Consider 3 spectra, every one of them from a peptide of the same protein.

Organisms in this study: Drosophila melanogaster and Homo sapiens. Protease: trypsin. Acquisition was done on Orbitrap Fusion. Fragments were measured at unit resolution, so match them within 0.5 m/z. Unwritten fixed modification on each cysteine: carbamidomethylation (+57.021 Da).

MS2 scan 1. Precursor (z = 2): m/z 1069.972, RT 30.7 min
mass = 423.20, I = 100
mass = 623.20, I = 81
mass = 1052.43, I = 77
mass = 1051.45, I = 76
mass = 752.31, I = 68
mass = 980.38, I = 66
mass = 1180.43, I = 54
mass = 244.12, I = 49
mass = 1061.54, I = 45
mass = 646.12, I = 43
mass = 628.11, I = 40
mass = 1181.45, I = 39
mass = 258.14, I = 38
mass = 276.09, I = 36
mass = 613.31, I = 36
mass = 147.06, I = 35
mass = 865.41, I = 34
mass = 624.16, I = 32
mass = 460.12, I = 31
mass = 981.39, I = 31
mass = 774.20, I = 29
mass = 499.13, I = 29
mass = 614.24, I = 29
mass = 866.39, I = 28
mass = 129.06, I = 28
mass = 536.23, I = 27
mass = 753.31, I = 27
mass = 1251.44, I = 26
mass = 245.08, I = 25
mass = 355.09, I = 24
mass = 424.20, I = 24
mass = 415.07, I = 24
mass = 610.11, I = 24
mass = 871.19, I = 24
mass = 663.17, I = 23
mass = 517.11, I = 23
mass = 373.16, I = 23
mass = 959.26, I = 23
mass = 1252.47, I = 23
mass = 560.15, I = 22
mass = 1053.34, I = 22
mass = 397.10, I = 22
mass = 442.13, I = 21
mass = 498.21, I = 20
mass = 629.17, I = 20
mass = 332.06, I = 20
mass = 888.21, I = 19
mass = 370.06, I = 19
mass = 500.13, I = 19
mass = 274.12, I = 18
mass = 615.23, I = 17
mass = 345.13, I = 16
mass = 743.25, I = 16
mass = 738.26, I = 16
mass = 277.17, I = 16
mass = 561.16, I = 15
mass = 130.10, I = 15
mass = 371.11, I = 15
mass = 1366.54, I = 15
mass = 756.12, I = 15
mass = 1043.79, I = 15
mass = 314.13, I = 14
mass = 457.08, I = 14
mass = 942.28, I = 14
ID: AGDESGEQNAEADIESLFEK (prob. 0.99)
Peak labels:
423.20 → y3
623.20 → y5
1051.45 → y9
752.31 → y6
980.38 → y8
1180.43 → y10
244.12 → b3
646.12 → b7
628.11 → b7-H2O
1181.45 → y10 13C
276.09 → y2
147.06 → y1
865.41 → y7
624.16 → y5 13C
460.12 → b5
981.39 → y8 13C
774.20 → b8
499.13 → b6-H2O
129.06 → b2 or y1-H2O
536.23 → y4
753.31 → y6 13C
1251.44 → y11
355.09 → b4-H2O
424.20 → y3 13C
871.19 → b9-NH3
517.11 → b6
373.16 → b4
959.26 → b10
1252.47 → y11 13C
442.13 → b5-H2O
629.17 → b7-H2O 13C
888.21 → b9
345.13 → a4
756.12 → b8-H2O
942.28 → b10-NH3

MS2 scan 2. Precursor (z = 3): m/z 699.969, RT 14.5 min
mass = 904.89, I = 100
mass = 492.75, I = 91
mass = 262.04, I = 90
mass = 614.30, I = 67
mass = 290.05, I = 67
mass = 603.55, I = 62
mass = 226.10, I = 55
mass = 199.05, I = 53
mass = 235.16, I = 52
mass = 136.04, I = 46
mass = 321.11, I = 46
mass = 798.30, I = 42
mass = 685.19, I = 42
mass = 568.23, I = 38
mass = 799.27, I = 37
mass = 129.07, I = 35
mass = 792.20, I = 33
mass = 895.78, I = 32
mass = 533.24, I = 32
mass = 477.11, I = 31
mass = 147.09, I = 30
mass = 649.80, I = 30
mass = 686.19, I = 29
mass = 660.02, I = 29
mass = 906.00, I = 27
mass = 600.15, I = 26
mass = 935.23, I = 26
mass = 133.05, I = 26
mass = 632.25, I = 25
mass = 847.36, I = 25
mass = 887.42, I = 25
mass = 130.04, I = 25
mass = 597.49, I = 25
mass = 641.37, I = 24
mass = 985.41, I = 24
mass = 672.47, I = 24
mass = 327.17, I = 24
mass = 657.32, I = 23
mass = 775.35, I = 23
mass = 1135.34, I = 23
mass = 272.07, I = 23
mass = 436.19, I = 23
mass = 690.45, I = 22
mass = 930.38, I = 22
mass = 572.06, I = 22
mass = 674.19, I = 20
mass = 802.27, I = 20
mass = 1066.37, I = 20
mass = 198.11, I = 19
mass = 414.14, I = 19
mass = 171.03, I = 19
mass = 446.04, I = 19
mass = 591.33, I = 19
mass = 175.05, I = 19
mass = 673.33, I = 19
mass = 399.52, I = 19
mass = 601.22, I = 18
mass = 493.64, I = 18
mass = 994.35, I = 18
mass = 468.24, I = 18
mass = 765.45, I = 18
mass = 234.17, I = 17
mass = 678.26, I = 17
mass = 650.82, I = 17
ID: CEPQTSLTDMCTTHTSTK (prob. 0.99)
Peak labels:
904.89 → y16^2
262.04 → a2
290.05 → b2
798.30 → b7-H2O
685.19 → b6-H2O
129.07 → y1-H2O
792.20 → y14^2
147.09 → y1
935.23 → y8
133.05 → a1
657.32 → y6-NH3
775.35 → y7
272.07 → b2-H2O
436.19 → y4
674.19 → y6
1066.37 → y9
591.33 → y10^2
468.24 → y8^2

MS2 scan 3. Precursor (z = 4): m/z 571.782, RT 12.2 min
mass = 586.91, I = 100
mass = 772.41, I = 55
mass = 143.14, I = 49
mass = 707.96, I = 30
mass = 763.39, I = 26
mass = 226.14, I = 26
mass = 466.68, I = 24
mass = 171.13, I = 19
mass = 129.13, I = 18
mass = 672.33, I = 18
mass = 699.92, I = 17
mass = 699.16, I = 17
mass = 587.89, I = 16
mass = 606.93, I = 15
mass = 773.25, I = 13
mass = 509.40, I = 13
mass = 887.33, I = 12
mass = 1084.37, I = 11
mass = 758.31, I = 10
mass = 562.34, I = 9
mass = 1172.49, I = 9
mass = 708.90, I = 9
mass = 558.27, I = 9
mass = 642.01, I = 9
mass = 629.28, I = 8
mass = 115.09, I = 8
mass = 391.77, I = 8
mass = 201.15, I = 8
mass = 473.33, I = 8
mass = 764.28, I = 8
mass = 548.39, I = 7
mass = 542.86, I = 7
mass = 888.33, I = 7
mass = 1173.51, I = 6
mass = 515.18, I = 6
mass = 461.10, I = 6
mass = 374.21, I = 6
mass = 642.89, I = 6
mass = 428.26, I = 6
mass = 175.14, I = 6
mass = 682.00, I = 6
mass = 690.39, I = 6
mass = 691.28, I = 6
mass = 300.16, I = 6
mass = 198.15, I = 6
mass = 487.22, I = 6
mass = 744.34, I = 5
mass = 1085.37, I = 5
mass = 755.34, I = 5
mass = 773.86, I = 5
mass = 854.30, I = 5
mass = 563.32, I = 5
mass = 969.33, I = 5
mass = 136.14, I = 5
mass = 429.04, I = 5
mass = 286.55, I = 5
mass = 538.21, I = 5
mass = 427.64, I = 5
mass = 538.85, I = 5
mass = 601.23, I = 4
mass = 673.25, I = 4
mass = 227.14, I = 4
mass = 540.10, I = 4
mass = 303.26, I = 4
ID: SKEAAAAEEPQPSDEGDVVAKR (prob. 0.99)
Peak labels:
586.91 → y11^2
466.68 → y13^3
699.16 → y13^2
887.33 → b9
758.31 → b8
1172.49 → y11
558.27 → b6
629.28 → b7
391.77 → y11^3
473.33 → y4
888.33 → b9 13C
1173.51 → y11 13C
374.21 → y3
175.14 → y1
198.15 → b2-H2O
487.22 → b5
744.34 → y7
538.21 → y10^2
601.23 → a7
303.26 → y2

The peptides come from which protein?
LD15904p (pzg, Q9VP57, Drosophila melanogaster).

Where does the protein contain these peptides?
CEPQTSLTDMCTTHTSTK (90-107), AGDESGEQNAEADIESLFEK (548-567), SKEAAAAEEPQPSDEGDVVAKR (710-731).

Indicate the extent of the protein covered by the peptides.
Sequence coverage: 60/996 residues, 6%.